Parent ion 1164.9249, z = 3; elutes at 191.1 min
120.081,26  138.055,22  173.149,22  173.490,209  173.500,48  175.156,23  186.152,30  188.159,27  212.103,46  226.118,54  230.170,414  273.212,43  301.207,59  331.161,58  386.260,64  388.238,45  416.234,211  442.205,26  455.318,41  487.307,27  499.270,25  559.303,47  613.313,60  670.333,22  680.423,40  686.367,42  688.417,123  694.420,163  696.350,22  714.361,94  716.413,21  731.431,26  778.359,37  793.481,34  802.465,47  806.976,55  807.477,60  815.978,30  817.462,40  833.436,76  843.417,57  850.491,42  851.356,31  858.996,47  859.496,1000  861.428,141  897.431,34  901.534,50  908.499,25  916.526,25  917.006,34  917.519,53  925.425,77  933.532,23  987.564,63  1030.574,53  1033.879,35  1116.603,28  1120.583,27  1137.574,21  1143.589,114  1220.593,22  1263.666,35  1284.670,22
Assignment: (tmt)-ADM(ox)NTFPNFTFEDPK(tmt)FEAVEK(tmt)PQS (confidence 99%)
Molecular formula: C150[13C]12H241N32[15N]3O48S | Calculated monoisotopic mass: 3491.7528 Da | Intensity explained: 69% | Bond coverage: 13 of 23 | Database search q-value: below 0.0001 | Taxon: Sus scrofa | Order not fixed by the main ion series: M3-T5, P7-E12, P14-K15, P22-S24
Peak labels:
120.081,26 [Imm-F]  138.055,22 [unknown]  173.149,22 [unknown]  173.490,209 [unknown]  173.500,48 [unknown]  175.156,23 [unknown]  186.152,30 [unknown]  188.159,27 [unknown]  212.103,46 [int. PN]  226.118,54 [int. PQ]  230.170,414 [intact tag]  273.212,43 [a1]  301.207,59 [b1]  331.161,58 [y3]  386.260,64 [unknown]  388.238,45 [a2]  416.234,211 [b2]  442.205,26 [unknown]  455.318,41 [int. PK(tmt)]  487.307,27 [int. EK(tmt)]  499.270,25 [b3-CH4SO]  559.303,47 [unknown]  613.313,60 [b4-CH4SO]  670.333,22 [unknown]  680.423,40 [unknown]  686.367,42 [unknown]  688.417,123 [y4]  694.420,163 [unknown]  696.350,22 [unknown]  714.361,94 [b5-CH4SO]  716.413,21 [unknown]  731.431,26 [int. PK(tmt)FE]  778.359,37 [b5]  793.481,34 [unknown]  802.465,47 [int. PK(tmt)FEA]  806.976,55 [unknown]  807.477,60 [unknown]  815.978,30 [unknown]  817.462,40 [y5]  833.436,76 [unknown]  843.417,57 [unknown]  850.491,42 [y11-H2O++]  851.356,31 [unknown]  858.996,47 [unknown]  859.496,1000 [y11++]  861.428,141 [b6-CH4SO]  897.431,34 [a6]  901.534,50 [int. PK(tmt)FEAV]  908.499,25 [y12-NH3++]  916.526,25 [y6]  917.006,34 [y12++]  917.519,53 [unknown]  925.425,77 [b6]  933.532,23 [unknown]  987.564,63 [y7]  1030.574,53 [unknown]  1033.879,35 [unknown]  1116.603,28 [y8]  1120.583,27 [unknown]  1137.574,21 [unknown]  1143.589,114 [p-CH4SO+++]  1220.593,22 [unknown]  1263.666,35 [y9]  1284.670,22 [y18++]

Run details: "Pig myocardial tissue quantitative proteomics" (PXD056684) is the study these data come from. Sample species: Sus scrofa domesticus. Conditions of this sample: strain: Large White; material: myocardial tissue. Proteolysis was carried out with trypsin. Instrument = Orbitrap Fusion; fragmentation = HCD.